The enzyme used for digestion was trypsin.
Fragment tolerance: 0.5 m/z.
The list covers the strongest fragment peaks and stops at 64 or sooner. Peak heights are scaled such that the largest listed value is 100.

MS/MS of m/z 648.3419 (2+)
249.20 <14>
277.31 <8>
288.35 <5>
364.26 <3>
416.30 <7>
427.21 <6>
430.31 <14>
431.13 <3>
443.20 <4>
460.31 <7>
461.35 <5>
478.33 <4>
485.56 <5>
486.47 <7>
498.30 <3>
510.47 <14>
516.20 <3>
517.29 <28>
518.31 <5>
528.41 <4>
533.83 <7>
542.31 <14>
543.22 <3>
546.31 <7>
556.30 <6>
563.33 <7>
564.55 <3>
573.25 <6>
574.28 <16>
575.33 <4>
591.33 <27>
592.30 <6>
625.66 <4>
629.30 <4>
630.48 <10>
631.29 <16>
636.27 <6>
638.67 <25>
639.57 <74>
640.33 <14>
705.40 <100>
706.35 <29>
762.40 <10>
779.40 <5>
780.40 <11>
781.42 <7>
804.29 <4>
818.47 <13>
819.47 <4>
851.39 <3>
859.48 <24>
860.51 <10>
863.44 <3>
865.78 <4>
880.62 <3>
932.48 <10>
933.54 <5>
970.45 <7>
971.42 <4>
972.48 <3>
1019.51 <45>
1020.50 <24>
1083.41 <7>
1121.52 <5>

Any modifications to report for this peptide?
No, none to report.

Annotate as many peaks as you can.
- 288.35: y2+
- 416.30: y3+
- 517.29: y4+
- 705.40: y6+
- 818.47: y7+
- 932.48: y8+
- 1019.51: y9+
- 510.47: y9++
- 277.31: b2+
- 364.26: b3+
- 478.33: b4+
- 591.33: b5+
- 779.40: b7+
- 1121.52: b10+
- 460.31: b4-H2O+
- 573.25: b5-H2O+
- 574.28: b5-NH3+
- 762.40: b7-NH3+
- 863.44: b8-NH3+
- 249.20: a2+
- 563.33: a5+
- 630.48: b6-H2O+ or y5-H2O+
- 631.29: b6-NH3+ or y5-NH3+
- 639.57: precursor-H2O++
- 518.31: y4+ 13C
- 575.33: b5-NH3+ 13C
- 592.30: b5+ 13C
- 706.35: y6+ 13C
- 819.47: y7+ 13C
- 933.54: y8+ 13C
- 1020.50: y9+ 13C

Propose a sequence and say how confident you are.
1. YLSNLGMTQLR, probability 0.99

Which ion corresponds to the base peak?
The identity of the m/z 705.40 peak is y6+: the last 6 residues (GMTQLR), charge 1+.

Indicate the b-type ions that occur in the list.
b2, b3, b4, b5, b7 and b10.

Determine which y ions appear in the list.
y2, y3, y4, y6, y7, y8 and y9.